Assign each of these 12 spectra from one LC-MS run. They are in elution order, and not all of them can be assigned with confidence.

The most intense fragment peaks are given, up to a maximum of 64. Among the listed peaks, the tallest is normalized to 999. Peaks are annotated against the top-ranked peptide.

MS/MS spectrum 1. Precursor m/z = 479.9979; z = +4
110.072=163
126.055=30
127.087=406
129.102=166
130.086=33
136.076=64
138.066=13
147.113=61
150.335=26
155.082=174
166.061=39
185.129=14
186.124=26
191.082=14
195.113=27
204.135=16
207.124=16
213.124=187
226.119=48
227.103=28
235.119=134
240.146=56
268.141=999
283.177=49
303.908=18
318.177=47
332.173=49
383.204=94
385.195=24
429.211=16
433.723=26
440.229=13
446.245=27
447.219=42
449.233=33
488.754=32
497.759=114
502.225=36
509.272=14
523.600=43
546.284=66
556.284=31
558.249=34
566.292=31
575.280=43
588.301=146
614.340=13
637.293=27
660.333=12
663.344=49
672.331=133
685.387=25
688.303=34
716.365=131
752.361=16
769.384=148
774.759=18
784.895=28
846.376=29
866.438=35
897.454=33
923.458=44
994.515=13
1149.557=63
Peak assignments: imm H = 110.072, a2 = 127.087, y1-H2O = 129.102, y1-NH3 = 130.086, y1 = 147.113, b2 = 155.082, int(GK) = 186.124, int(PP) = 195.113, int(PH-CO) = 207.124, int(PQ) = 226.119, int(PQ[Deamidated]) = 227.103, int(PH) = 235.119, int(PGK) = 283.177, y3 = 318.177, b10^3 = 332.173, y7^2 = 385.195, y4-H2O = 429.211, y8^2 = 433.723, y4 = 447.219, b10-H2O^2 = 488.754, b10^2 = 497.759, int(PGKPQ[Deamidated]) = 509.272, y15^3 = 523.600, y5-NH3 = 558.249, int(PGKPQ[Deamidated]G) = 566.292, y5 = 575.280, y17^3 = 588.301, int(PPHPGK) = 614.340, y6 = 672.331, y14^2 = 716.365, y7-NH3 = 752.361, y7 = 769.384, y15^2 = 784.895, y8 = 866.438, y9 = 923.458, b10 = 994.515, y11 = 1149.557
Possible sequences:
#1 GPPPHPGKPQ[Deamidated]GPPPQEGNK (confident)
Calculated monoisotopic mass: 1915.9541 Da
Cleavages seen: 12 of 18
Precursor neutral mass: 1915.962 Da

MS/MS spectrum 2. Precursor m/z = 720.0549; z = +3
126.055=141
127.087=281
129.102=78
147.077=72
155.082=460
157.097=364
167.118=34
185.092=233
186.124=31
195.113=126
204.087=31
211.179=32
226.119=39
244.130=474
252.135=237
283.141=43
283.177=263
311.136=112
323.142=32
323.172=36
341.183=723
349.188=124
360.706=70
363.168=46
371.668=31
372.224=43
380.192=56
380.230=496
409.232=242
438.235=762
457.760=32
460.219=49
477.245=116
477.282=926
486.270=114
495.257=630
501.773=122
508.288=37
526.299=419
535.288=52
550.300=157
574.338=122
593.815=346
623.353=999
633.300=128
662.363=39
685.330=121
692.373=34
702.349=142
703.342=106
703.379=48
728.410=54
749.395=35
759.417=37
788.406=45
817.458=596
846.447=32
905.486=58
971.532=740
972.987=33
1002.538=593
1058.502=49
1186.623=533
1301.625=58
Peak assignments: y1-H2O = 129.102, b2-H2O = 226.119, b2 = 244.130, int(PPG) = 252.135, b3-H2O = 283.141, int(PKG) = 283.177, int(QPP) = 323.172, int(PPPG) = 349.188, y7^2 = 360.706, y3 = 372.224, b8-H2O^2 = 380.192, int(PKGP) = 380.230, y8^2 = 409.232, y9^2 = 457.760, int(PPPGQ) = 477.245, int(PKGPP) = 477.282, y10^2 = 486.270, int(PGQPK) = 508.288, y5 = 526.299, int(PKGPPP) = 574.338, y6 = 623.353, y7-NH3 = 703.379, y8 = 817.458, y10 = 971.532
Possible sequences:
#1 KN[Deamidated]GGQPPPGQPKGPPPPPGQPK (likely)
#2 KNGGQ[Deamidated]PPPGQPKGPPPPPGQPK (unlikely)
#3 KNGGQPPPGQ[Deamidated]PKGPPPPPGQPK (unlikely)
The doubt is over which residue is modified.
Precursor neutral mass: 2157.143 Da

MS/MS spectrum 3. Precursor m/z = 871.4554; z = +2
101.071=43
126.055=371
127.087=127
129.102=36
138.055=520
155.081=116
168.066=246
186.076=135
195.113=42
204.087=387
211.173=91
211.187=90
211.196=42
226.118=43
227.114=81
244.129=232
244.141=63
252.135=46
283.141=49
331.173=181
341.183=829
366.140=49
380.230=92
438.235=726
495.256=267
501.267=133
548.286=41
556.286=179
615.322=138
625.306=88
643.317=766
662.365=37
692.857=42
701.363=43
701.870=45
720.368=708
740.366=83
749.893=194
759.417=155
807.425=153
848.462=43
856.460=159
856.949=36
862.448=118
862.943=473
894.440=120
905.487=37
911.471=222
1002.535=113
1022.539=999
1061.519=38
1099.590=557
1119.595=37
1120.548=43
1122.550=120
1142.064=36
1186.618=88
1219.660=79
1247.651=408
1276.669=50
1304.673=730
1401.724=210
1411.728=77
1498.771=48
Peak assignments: imm Q = 101.071, int(PG-CO) = 127.087, int(PG) = 155.081, int(PP) = 195.113, y2-H2O = 226.118, b2-NH3 = 227.114, y2 = 244.129, b2 = 244.141, int(PPG) = 252.135, int(PQG) = 283.141, b3 = 331.173, y3 = 341.183, int(PPGK) = 380.230, y4 = 438.235, y5 = 495.256, b5 = 556.286, b12-H2O^2 = 615.322, b6-H2O = 625.306, b6 = 643.317, b14-NH3^2 = 692.857, b14^2 = 701.363, b14^2 M+1 = 701.870, y7 = 720.368, b7 = 740.366, b15^2 = 749.893, y8 = 848.462, precursor-H2O^2 = 862.448, precursor-NH3^2 = 862.943, b9 = 894.440, y9 = 905.487, y10 = 1002.535, b10 = 1022.539, y11 = 1099.590, b11 = 1119.595, y12 = 1186.618, a12 = 1219.660, b12 = 1247.651, a13 = 1276.669, b13 = 1304.673, b14 = 1401.724, y14 = 1411.728, b15 = 1498.771
Possible sequences:
#1 SRSPQSPPGKPQGPPPQ (confident)
Calculated monoisotopic mass: 1740.8907 Da
Cleavages seen: 13 of 16
Precursor neutral mass: 1740.896 Da

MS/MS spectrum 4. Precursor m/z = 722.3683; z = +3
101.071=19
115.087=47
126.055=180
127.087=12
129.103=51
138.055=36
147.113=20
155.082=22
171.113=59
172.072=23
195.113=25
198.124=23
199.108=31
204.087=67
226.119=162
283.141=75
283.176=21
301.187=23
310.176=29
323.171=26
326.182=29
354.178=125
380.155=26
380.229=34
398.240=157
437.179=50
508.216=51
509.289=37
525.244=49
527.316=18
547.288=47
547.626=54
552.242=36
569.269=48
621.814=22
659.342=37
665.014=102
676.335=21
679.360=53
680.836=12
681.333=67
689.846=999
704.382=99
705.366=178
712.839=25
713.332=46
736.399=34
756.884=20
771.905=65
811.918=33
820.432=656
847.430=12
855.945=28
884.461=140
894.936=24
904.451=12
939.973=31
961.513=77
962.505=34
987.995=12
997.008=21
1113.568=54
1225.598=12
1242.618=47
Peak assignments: imm Q = 101.071, y1-H2O = 129.103, y1 = 147.113, b2 = 172.072, int(GAP) = 226.119, int(PQG) = 283.141, y3-H2O = 283.176, y3 = 301.187, int(PPQ) = 323.171, int(PQGA) = 354.178, b4-NH3 = 380.155, y4-H2O = 380.229, y4 = 398.240, b5-NH3 = 437.179, b6-NH3 = 508.216, b6 = 525.244, y21^3 = 665.014, y8 = 736.399, y16^2 = 771.905, y17-NH3^2 = 811.918, y17^2 = 820.432, y9-NH3 = 847.430, y18^2 = 855.945, y19^2 = 884.461, y20-NH3^2 = 939.973, y10 = 961.513, y21^2 = 997.008
Possible sequences:
#1 GNPQGAPPQGGNKPQGPPSPPGK picked at isotope +1 (probable)
Calculated monoisotopic mass: 2163.0821 Da
Cleavages seen: 10 of 22
Precursor neutral mass: 2164.083 Da (M+1 peak)

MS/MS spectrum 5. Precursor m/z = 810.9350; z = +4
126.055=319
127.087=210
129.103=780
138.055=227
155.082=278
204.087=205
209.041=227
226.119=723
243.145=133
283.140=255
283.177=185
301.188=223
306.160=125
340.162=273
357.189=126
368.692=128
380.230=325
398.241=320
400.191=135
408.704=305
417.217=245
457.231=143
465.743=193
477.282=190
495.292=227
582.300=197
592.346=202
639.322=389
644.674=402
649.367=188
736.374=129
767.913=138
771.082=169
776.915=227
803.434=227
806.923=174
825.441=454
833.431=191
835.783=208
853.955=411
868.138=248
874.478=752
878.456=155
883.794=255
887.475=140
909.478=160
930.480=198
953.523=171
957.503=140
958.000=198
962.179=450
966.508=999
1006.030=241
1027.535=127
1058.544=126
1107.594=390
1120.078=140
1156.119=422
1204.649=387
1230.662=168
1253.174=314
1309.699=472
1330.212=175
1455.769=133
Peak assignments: int(GP-CO) = 127.087, y1-H2O = 129.103, int(GP) = 155.082, int(PQ) = 226.119, int(NK) = 243.145, b6-NH3^2 = 283.140, y3-H2O = 283.177, y3 = 301.188, b4-NH3 = 340.162, b4 = 357.189, b8^2 = 368.692, y4-H2O = 380.230, y4 = 398.241, b9-NH3^2 = 408.704, b9^2 = 417.217, b10-NH3^2 = 457.231, b10^2 = 465.743, int(PPPGK) = 477.282, y5 = 495.292, b6 = 582.300, y6 = 592.346, b7 = 639.322, y20^3 = 644.674, y7 = 649.367, b8 = 736.374, b16^2 = 767.913, y24^3 = 771.082, y16^2 = 776.915, y25^3 = 803.434, y17^2 = 825.441, b9 = 833.431, y26^3 = 835.783, y18^2 = 853.955, y27^3 = 868.138, y9 = 874.478, b28^3 = 883.794, b10 = 930.480, y20-NH3^2 = 958.000, y30^3 = 962.179, y20^2 = 966.508, b21^2 = 1006.030, b11 = 1027.535, y23^2 = 1107.594, b24^2 = 1120.078, y24^2 = 1156.119, y25^2 = 1204.649, y13 = 1230.662, y26^2 = 1253.174, b14 = 1309.699, y28^2 = 1330.212, y15 = 1455.769
Possible sequences:
#1 GGNKPQGPPPPPGKPQGPPPQGGNKPQGPPPPGK (confident)
Calculated monoisotopic mass: 3239.6952 Da
Cleavages seen: 20 of 33
Precursor neutral mass: 3239.711 Da

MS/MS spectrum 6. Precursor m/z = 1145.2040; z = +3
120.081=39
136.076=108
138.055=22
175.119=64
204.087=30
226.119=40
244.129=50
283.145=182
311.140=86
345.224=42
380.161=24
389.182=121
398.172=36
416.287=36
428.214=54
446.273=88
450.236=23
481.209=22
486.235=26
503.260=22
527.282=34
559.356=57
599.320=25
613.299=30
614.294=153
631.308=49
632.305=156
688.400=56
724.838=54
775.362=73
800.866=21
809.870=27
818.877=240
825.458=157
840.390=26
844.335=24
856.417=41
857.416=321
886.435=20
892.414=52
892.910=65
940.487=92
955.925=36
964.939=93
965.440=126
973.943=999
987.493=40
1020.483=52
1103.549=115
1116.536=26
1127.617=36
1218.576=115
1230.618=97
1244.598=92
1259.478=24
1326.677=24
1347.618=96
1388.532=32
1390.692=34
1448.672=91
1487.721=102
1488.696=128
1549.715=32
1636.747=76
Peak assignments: imm F = 120.081, imm Y = 136.076, y1 = 175.119, int(YF-CO) = 283.145, int(YF) = 311.140, y3 = 345.224, int(YFS-H2O) = 380.161, int(YFS) = 398.172, y4 = 446.273, y5 = 559.356, y6 = 688.400, y12^2 = 724.838, y13^2 = 775.362, y14-H2O^2 = 809.870, y14^2 = 818.877, y7 = 825.458, y15^2 = 892.414, y15^2 M+1 = 892.910, y8 = 940.487, y16-H2O^2 = 964.939, y16-H2O^2 M+1 = 965.440, y16^2 = 973.943, y9 = 1103.549, y10 = 1218.576, y11 = 1347.618, y12 = 1448.672, b15 = 1487.721, y13 = 1549.715, y14 = 1636.747
Possible sequences:
#1 [Acetyl]-GPTWAGKMYGPGGGKYFSTTEDYDHEITGLR (confident)
Calculated monoisotopic mass: 3432.5721 Da
Cleavages seen: 15 of 30
Precursor neutral mass: 3432.590 Da

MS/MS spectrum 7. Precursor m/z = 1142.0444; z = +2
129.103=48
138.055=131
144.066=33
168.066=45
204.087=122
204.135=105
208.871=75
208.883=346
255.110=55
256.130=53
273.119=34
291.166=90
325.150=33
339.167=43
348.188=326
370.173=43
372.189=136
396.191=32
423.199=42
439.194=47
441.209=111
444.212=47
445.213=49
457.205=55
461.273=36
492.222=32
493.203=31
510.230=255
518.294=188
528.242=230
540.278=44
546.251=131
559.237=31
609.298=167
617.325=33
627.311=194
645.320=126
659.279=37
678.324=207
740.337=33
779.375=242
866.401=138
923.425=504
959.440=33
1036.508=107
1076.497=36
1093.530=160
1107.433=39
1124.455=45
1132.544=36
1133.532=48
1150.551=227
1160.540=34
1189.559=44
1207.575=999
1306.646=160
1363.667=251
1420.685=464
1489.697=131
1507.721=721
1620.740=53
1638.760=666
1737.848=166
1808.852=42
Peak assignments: y1-H2O = 129.103, y2 = 204.135, b3-H2O = 256.130, int(GGSA) = 273.119, y3 = 291.166, y4 = 348.188, b5-H2O = 370.173, b6-H2O = 457.205, y5 = 461.273, y6 = 518.294, b7-H2O = 528.242, b7 = 546.251, a8 = 617.325, b8-H2O = 627.311, b8 = 645.320, y7 = 678.324, y8 = 779.375, y9 = 866.401, y10 = 923.425, y11 = 1036.508, b13 = 1076.497, y12 = 1093.530, y13-H2O = 1132.544, b14 = 1133.532, y13 = 1150.551, y14-H2O = 1189.559, y14 = 1207.575, y15 = 1306.646, y16 = 1363.667, y17 = 1420.685, y18-H2O = 1489.697, y18 = 1507.721, y19-H2O = 1620.740, y19 = 1638.760, y20 = 1737.848, y21 = 1808.852
Possible sequences:
#1 SSVGGSAVMSGGVGGGLGSTC[Carbamidomethyl]GLGSGK (confident)
Calculated monoisotopic mass: 2282.0631 Da
Cleavages seen: 20 of 26
Precursor neutral mass: 2282.074 Da

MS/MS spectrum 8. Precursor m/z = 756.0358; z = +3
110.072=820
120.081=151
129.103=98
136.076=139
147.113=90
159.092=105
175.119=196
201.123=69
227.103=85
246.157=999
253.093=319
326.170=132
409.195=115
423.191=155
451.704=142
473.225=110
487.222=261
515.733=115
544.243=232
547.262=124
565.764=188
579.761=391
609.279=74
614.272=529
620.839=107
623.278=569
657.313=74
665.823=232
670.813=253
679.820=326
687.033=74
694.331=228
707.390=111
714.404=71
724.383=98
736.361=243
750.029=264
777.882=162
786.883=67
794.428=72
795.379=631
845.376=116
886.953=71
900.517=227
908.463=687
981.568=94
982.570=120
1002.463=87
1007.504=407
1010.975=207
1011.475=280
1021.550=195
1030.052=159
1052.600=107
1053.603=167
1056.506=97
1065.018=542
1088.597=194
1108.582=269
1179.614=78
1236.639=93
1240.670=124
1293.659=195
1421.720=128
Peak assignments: imm H = 110.072, imm F = 120.081, imm W = 159.092, y1 = 175.119, int(SI) = 201.123, y2 = 246.157, b2 = 253.093, b7^2 = 423.191, b8^2 = 451.704, b9^2 = 487.222, b10^2 = 515.733, b11^2 = 544.243, y4 = 547.262, b12^2 = 579.761, b13-H2O^2 = 614.272, b13^2 = 623.278, b14-H2O^2 = 670.813, b14^2 = 679.820, y5 = 694.331, b15^2 = 736.361, precursor-H2O^3 = 750.029, b16-H2O^2 = 777.882, b16^2 = 786.883, y6 = 795.379, b7 = 845.376, y7 = 908.463, b19-NH3^2 = 1002.463, y19^2 = 1007.504, b19^2 = 1010.975, b19^2 M+1 = 1011.475, y8 = 1021.550, y20-NH3^2 = 1056.506, y20^2 = 1065.018, y9 = 1108.582, y10 = 1179.614, y11 = 1236.639, y12 = 1293.659, y14 = 1421.720
Possible sequences:
#1 HDNQRGHGAGGASILTFWDAR (confident)
Calculated monoisotopic mass: 2265.0788 Da
Cleavages seen: 15 of 20
Precursor neutral mass: 2265.086 Da

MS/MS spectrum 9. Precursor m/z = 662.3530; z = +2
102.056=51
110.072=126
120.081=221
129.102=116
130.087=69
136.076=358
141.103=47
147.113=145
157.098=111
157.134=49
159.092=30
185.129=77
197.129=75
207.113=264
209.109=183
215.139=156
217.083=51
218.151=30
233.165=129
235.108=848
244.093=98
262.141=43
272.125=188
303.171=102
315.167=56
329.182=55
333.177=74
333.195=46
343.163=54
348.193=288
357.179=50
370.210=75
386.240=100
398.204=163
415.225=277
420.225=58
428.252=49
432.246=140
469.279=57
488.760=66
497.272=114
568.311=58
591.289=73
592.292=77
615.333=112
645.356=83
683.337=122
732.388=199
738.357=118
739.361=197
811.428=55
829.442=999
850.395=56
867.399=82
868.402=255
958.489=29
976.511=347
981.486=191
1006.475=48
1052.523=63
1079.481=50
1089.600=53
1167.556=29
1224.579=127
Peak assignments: imm F = 120.081, y1-H2O = 129.102, y1-NH3 = 130.087, imm Y = 136.076, y1 = 147.113, int(AI-CO) = 157.134, int(AI) = 185.129, a2 = 207.113, b2 = 235.108, y2 = 262.141, y3-H2O = 315.167, y3 = 333.177, b3 = 348.193, int(PSGGV) = 398.204, y9^2 = 415.225, y4 = 432.246, y10^2 = 488.760, int(PSGGVV) = 497.272, y7 = 645.356, y8 = 732.388, y9-H2O = 811.428, y9 = 829.442, y10 = 976.511, y11 = 1089.600
Possible sequences:
#1 YAIFPSGGVVADK (confident)
Calculated monoisotopic mass: 1322.6871 Da
Cleavages seen: 9 of 12
Precursor neutral mass: 1322.691 Da
Apparently also in the isolation window: VGDALEFGNSWK/2 at m/z 661.82, with b2 = 157.098, b3 = 272.125, y2 = 333.195, b4 = 343.163, y3 = 420.225, y5 = 591.289, y6 = 738.357, y7 = 867.399

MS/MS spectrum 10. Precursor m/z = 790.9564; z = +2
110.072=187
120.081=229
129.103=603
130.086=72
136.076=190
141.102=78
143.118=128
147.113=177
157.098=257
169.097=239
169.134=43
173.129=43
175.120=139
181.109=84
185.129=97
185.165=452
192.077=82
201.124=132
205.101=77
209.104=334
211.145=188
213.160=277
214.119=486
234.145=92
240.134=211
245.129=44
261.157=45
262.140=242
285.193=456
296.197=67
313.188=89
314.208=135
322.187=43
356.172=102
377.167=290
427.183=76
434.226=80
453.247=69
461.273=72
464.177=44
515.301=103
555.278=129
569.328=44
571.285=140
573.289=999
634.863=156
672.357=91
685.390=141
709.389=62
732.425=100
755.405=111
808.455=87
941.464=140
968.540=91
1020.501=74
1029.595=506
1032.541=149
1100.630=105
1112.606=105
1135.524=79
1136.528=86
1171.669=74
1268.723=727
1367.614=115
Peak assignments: a2 = 129.103, y1-NH3 = 130.086, y1 = 147.113, b2 = 157.098, b3 = 214.119, int(PAA) = 240.134, y2 = 261.157, a4 = 285.193, b4 = 313.188, y4 = 461.273, y10^2 = 515.301, int(PSITAV) = 569.328, y13^2 = 634.863, y7 = 732.425, y10 = 1029.595, y11 = 1100.630, y12 = 1171.669, y13 = 1268.723
Possible sequences:
#1 GVGVPAAPSITAVTVNK (confident)
Calculated monoisotopic mass: 1579.8934 Da
Cleavages seen: 10 of 16
Precursor neutral mass: 1579.898 Da

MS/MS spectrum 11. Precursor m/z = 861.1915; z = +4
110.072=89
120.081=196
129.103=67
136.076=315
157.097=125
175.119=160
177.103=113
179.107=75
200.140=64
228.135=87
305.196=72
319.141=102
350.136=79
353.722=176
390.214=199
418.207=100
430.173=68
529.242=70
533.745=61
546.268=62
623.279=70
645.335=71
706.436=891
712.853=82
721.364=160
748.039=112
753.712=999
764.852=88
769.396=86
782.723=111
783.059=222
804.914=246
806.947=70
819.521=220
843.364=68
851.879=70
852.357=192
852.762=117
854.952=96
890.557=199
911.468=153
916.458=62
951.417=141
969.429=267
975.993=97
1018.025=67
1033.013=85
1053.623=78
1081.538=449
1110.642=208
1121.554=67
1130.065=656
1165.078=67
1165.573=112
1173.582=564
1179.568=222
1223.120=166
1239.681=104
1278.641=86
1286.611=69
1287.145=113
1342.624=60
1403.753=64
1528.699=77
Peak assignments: imm H = 110.072, imm F = 120.081, int(GV-CO) = 129.103, int(GV) = 157.097, y1 = 175.119, int(VQ-CO) = 200.140, int(VQ) = 228.135, int(GFGG) = 319.141, int(KGFG) = 390.214, y10^2 = 712.853, y17^3 = 721.364, y18^3 = 753.712, y11^2 = 769.396, y19^3 = 782.723, y19^3 M+1 = 783.059, y12^2 = 804.914, y14^2 = 911.468, y15^2 = 975.993, y16^2 = 1033.013, y17^2 = 1081.538, y18-NH3^2 = 1121.554, y18^2 = 1130.065, y19-NH3^2 = 1165.078, y19-NH3^2 M+1 = 1165.573, y20^2 = 1223.120, y21-NH3^2 = 1278.641, y21^2 = 1287.145
Possible sequences:
#1 [Acetyl]-LAPKGFGGVQVSPPNENVAIHNPFRPWWER (probable)
Calculated monoisotopic mass: 3440.7531 Da
Cleavages seen: 12 of 29
Precursor neutral mass: 3440.737 Da

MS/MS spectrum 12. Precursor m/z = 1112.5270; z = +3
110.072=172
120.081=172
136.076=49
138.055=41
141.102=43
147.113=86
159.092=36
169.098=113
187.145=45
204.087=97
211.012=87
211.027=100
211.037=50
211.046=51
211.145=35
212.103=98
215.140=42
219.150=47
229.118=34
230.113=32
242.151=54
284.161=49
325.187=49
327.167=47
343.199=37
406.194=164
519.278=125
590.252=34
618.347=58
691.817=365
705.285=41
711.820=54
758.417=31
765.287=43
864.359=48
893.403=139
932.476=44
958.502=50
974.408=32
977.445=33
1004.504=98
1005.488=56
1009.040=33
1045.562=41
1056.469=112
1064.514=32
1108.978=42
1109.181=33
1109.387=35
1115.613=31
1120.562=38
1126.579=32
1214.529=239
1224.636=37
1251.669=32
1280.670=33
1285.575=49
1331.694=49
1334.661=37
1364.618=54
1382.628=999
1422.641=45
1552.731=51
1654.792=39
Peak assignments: imm F = 120.081, imm Y = 136.076, int(PA-CO) = 141.102, y1 = 147.113, imm W = 159.092, int(PA) = 169.098, int(LT-CO) = 187.145, int(LP) = 211.145, int(QT-H2O) = 212.103, int(LT) = 215.140, a2 = 219.150, int(QT) = 230.113, int(LQ) = 242.151, int(TLQ-H2O) = 325.187, int(PAGT) = 327.167, int(TLQ) = 343.199, y4 = 406.194, y5 = 519.278, b5 = 590.252, y6 = 618.347, y13^2 = 691.817, b6 = 705.285, y8 = 893.403, b8-H2O = 974.408, y9 = 1056.469, y11 = 1214.529, y12 = 1285.575, y13-H2O = 1364.618, y13 = 1382.628, b12-H2O = 1422.641, y15 = 1552.731
Possible sequences:
#1 VFNNDDWTFSLTLQTGLPAGTYC[Carbamidomethyl]DVISGDK picked at isotope +1 (probable)
Calculated monoisotopic mass: 3333.5500 Da
Cleavages seen: 12 of 29
Precursor neutral mass: 3334.559 Da (M+1 peak)

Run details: The sample was sourced from Homo sapiens. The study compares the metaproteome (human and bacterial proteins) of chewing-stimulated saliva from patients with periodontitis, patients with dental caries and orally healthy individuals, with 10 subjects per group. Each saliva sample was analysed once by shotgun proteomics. Recorded for this sample: material: stimulated saliva; extract: LysC and trypsin digest; method: nano-LC C18 reversed phase, Q Exactive HF, top12 DDA HCD. Fragmented using HCD.